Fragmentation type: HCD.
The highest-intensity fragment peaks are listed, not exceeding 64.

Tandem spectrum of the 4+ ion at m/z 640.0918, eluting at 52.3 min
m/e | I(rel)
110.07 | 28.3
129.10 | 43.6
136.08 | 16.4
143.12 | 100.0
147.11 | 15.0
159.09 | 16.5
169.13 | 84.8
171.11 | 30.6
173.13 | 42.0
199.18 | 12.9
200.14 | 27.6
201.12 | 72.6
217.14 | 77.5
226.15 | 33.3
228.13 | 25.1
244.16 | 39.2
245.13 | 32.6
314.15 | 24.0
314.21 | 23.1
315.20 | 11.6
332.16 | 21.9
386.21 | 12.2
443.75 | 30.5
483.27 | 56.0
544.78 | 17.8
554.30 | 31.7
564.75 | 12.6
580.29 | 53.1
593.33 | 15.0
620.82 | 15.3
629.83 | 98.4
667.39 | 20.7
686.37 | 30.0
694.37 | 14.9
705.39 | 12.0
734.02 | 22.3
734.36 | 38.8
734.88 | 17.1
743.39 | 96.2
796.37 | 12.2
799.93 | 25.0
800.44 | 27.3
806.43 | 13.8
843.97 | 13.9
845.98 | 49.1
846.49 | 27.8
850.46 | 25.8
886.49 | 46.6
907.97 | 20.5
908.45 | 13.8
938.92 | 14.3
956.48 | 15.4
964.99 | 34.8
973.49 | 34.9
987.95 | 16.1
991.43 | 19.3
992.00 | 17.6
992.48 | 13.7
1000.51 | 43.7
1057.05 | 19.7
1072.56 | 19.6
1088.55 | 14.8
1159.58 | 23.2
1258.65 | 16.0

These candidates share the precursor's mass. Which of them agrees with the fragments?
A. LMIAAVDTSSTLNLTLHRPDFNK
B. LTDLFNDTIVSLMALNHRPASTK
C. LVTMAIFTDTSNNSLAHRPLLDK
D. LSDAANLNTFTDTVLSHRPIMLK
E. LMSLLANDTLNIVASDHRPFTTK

E fits best. Matched b and y ion counts: 2 for A, 2 for B, 4 for C, 2 for D and 20 for E.

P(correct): 0.99
Labelled peaks:
ion	m/z
imm H	110.07
y1-H2O	129.10
int(VA-CO)	143.12
y1	147.11
int(VA)	171.11
int(SL-CO)	173.13
int(LN-CO)	200.14
int(SL)	201.12
a2	217.14
int(LN)	228.13
b2	245.13
b3-H2O	314.15
int(SLL)	314.21
b3	332.16
y7(2+)	443.75
y9(2+)	544.78
y10(2+)	580.29
y5	593.33
y11-H2O(2+)	620.82
y11(2+)	629.83
y12(2+)	686.37
y13-NH3(2+)	734.88
y13(2+)	743.39
y14(2+)	799.93
y14(2+) iso1	800.44
y15(2+)	850.46
y7	886.49
y16(2+)	907.97
y17-NH3(2+)	956.48
y17(2+)	964.99
y18-NH3(2+)	992.00
y18(2+)	1000.51
y19(2+)	1057.05
y9	1088.55
y10	1159.58
y11	1258.65